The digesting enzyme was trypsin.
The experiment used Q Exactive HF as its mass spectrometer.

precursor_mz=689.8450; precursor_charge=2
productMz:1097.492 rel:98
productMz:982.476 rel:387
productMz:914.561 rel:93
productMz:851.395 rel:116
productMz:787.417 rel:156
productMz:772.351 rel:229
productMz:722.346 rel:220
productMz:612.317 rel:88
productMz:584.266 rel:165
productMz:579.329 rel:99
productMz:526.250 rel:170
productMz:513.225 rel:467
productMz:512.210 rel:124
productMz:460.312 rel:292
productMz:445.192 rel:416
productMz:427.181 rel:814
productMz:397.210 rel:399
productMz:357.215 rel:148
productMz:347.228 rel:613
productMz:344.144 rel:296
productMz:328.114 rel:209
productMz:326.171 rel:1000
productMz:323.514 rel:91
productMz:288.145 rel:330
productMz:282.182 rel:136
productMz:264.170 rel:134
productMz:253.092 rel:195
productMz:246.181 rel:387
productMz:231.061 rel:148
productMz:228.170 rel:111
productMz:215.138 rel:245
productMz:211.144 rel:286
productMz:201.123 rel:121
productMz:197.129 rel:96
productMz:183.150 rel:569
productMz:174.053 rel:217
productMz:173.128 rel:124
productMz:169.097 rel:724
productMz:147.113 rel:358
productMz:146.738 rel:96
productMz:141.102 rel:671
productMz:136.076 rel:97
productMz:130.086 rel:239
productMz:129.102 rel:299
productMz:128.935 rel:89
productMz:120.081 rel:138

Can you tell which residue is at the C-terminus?
L/I, leucine or isoleucine.

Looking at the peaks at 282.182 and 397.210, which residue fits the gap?
That is a gap of 115.028, so it matches aspartate (D) (residue mass 115.027).

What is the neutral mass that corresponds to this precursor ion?
The calculation (m/z − 1.00728) × 2 returns 1377.675 Da.

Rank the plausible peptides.
  APLDPLTSAHDEL (99%)

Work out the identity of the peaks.
141.102 (a2); 169.097 (b2); 264.170 (b3-H2O); 282.182 (b3); 326.171 (internal PLD); 397.210 (b4); 513.225 (y4); 584.266 (y5); 772.351 (y7); 982.476 (y9); 1097.492 (y10)

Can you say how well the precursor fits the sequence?
Using the theoretical m/z of 689.8461, one obtains an error of -1.6 ppm.

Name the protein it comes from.
RRM domain-containing protein (Aud_000749, A0A8E0QJ71, Aspergillus udagawae), residues 206 to 218; it is shared, with other genes numbering 3.

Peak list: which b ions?
b2, b3 and b4.